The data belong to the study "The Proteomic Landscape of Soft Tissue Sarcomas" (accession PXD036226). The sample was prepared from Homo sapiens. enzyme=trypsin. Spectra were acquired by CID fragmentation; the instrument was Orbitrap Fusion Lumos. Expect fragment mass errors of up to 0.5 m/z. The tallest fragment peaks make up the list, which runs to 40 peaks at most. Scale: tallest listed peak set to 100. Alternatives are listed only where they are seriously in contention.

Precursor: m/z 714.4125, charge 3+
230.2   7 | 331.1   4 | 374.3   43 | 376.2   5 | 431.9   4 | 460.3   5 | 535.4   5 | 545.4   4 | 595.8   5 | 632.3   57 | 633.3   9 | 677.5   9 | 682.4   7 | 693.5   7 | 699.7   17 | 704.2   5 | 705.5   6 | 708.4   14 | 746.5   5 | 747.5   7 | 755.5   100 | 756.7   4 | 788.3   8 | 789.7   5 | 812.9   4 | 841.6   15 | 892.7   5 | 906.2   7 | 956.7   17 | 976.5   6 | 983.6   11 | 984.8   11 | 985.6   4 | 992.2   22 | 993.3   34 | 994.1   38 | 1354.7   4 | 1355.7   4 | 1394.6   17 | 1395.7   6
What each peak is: none
Best candidate: none found
Neutral mass: 2140.216 Da